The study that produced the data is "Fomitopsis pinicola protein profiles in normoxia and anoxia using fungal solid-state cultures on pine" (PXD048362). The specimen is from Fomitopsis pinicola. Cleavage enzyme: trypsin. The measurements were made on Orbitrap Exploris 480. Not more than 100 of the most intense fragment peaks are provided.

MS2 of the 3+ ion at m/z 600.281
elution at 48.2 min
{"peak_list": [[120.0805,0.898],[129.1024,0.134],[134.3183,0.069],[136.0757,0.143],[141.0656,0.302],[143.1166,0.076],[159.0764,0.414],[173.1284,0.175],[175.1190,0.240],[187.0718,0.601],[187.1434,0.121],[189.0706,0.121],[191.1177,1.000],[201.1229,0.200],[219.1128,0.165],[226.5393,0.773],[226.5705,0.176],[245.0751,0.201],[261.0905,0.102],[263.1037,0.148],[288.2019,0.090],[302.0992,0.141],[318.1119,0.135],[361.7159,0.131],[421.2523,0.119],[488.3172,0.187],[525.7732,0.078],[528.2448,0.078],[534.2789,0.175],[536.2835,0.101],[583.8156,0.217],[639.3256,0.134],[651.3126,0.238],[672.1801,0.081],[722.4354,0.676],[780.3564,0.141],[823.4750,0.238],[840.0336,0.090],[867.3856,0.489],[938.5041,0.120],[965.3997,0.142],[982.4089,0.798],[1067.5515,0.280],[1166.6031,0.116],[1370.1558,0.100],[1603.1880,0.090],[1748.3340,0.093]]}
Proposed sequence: ADEGMEVEDTPHSLLR
Confidence: 0.99
Calculated mass: 1797.8203 Da; Matched intensity: 35%; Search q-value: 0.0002; Protein: TATA-binding protein interacting (TIP20) domain-containing protein (FOMPIDRAFT_1061571, S8FI96); Location: 426-441; Stretches of unproven order: A1-D2, E3-E6, P11-H12, S13-L14
Assignments: y1 175.12, y2 288.20, y4 488.32, y6 722.44, y6^2 361.72, y7 823.48, y8 938.50, y9 1067.55, y9^2 534.28, y10 1166.60, y10^2 583.82, b2 187.07, y9-17^2 525.77, y11-18^2 639.33, a2 159.08, DEG internal 302.10, EGM internal 318.11
Further peaks fit a co-eluting peptide: AFDSEDDFVR [z=2] - b2 219.11, y3 421.25, y4 536.28, y5 651.31, y6 780.36, y7 867.39, y8 982.41